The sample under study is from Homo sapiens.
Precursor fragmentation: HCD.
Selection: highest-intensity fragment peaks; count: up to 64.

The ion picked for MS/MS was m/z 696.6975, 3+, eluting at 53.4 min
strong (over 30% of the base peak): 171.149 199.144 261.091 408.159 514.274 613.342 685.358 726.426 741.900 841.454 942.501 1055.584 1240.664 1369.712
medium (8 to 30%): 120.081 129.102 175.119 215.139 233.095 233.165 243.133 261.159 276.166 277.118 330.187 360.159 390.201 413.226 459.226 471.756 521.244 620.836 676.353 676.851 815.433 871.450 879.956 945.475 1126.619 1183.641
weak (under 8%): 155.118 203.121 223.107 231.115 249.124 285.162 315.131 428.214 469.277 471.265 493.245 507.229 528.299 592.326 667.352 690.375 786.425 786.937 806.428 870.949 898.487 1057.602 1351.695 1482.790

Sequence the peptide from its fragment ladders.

The precursor m/z of 696.6975 at charge 3+ translates to a neutral mass of 2087.071 Da.

With water plus a proton (19.018) as the starting point, the y ladder from the C-terminus reads:
y1 175.119: +156.101 = R
y2 276.166: +101.047 = T
y3 413.226: +137.060 = H
y4 514.274: +101.048 = T
y5 613.342: +99.068 = V
y6 726.426: +113.084 = L/I
y7 841.454: +115.028 = D
y8 942.501: +101.047 = T
y9 1055.584: +113.083 = L/I
y10 1126.619: +71.035 = A
y11 1183.641: +57.022 = G
y12 1240.664: +57.023 = G
y13 1369.712: +129.048 = E
y14 1482.790: +113.078 = L/I
Subtracting the last y ion from MH+: 605.29 = a gap that this step does not resolve

The b ladder begins at 1.007 (a proton) and is read from the N-terminus:
b2 199.144: +198.137 = possibly V + V
b3 330.187: +131.043 = M
b4 459.226: +129.039 = E

Joining the ladders at b 459.226 and y 1482.790: 147.07 = F

Combined: [198.137 Da]MEFLEGGALTDLVTHTR. These steps give only the mass of each gap. L is written for L/I.

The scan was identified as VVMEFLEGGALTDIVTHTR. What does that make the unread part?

198.137 Da is VV, whose residues add up to 198.137.
Peptide mass: 2087.072 Da (calculated).

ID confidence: 0.99
Peak identities: [(175.119, "y1"), (276.166, "y2"), (413.226, "y3"), (514.274, "y4"), (613.342, "y5"), (726.426, "y6"), (841.454, "y7"), (942.501, "y8"), (471.756, "y8^2"), (1055.584, "y9"), (528.299, "y9^2"), (1126.619, "y10"), (1183.641, "y11"), (592.326, "y11^2"), (1240.664, "y12"), (620.836, "y12^2"), (1369.712, "y13"), (685.358, "y13^2"), (1482.790, "y14"), (741.900, "y14^2"), (815.433, "y15^2"), (879.956, "y16^2"), (945.475, "y17^2"), (199.144, "b2"), (330.187, "b3"), (459.226, "b4"), (1351.695, "y13-H2O"), (676.353, "y13-H2O^2"), (676.851, "y13-NH3^2"), (806.428, "y15-H2O^2"), (870.949, "y16-H2O^2"), (871.450, "y16-NH3^2"), (171.149, "a2"), (203.121, "VM-CO internal"), (215.139, "LT internal"), (231.115, "VM internal"), (233.095, "ME-CO internal"), (233.165, "FL-CO internal"), (243.133, "LE internal"), (249.124, "EF-CO internal"), (261.091, "ME internal"), (261.159, "FL internal"), (277.118, "EF internal"), (315.131, "EGGA internal"), (360.159, "VME internal"), (390.201, "EFL internal"), (408.159, "MEF internal"), (507.229, "VMEF internal"), (521.244, "MEFL internal"), (120.081, "immonium F")]